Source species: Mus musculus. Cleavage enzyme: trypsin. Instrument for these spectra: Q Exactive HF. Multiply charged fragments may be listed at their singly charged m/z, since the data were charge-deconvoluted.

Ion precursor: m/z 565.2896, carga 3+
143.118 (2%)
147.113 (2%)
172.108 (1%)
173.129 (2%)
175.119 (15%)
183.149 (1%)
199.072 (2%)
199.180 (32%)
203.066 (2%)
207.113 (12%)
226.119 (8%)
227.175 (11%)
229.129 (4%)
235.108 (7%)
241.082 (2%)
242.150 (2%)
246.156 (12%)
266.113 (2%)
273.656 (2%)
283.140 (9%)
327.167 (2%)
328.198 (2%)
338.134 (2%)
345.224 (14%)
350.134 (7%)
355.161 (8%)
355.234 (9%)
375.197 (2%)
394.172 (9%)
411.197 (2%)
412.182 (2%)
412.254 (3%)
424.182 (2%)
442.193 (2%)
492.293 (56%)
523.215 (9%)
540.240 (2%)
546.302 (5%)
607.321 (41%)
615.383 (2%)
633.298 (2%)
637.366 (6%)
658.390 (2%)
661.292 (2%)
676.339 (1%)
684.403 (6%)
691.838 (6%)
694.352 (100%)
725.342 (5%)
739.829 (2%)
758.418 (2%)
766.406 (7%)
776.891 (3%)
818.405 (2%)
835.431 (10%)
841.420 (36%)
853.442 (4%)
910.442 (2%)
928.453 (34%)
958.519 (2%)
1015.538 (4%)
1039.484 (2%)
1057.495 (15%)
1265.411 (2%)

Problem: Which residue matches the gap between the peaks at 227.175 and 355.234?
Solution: A difference of 128.059 is observed; it matches glutamine (Q), residue mass 128.059.

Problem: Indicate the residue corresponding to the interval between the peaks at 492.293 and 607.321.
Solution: A residue mass of 115.027, that of aspartate (D), matches the observed gap of 115.028.

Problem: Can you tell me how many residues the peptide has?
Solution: The peptide has 15 residues.

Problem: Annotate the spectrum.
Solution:
y(1)	175.119
y(2)	246.156
y(3)	345.224
y(4)	492.293
y(5)	607.321
y(6)	694.352
y(7)	841.420
y(8)	928.453
y(9)	1057.495
b(2)	227.175
b(3)	355.234
b(4)	412.254
b(6)	637.366
b(7)	766.406
b(8)	853.442
y(2)-NH3	229.129
y(3)-NH3	328.198
y(6)-H2O	676.339
y(8)-H2O	910.442
y(9)-H2O	1039.484
y(11)-NH3^2	633.298
y(13)-H2O^2	725.342
b(8)-H2O	835.431
a(2)	199.180
internal SD	203.066
internal SF-CO	207.113
internal PQ	226.119
internal SF	235.108
internal IQ	242.150
internal QGP	283.140
internal FSD	350.134
internal PQE	355.161
internal QGPQ	411.197
internal GPQE	412.182
internal PQES	442.193

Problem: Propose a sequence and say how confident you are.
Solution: IIQGPQESFSDFVAR (prob. 99%)

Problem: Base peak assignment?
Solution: m/z: 694.352 | Ion: y(6) | Description: the last 6 residues (SDFVAR), charge 1+

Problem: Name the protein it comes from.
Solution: IgE-binding protein (Iap, P03975), residues 364 to 378 (shared; other genes: 1).

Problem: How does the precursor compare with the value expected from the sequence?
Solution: theoretical_mz=565.2897; error=-0.1 ppm.

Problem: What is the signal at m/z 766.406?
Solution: The ion at m/z 766.406 is b(7), corresponding to the first 7 residues (IIQGPQE), charge 1+.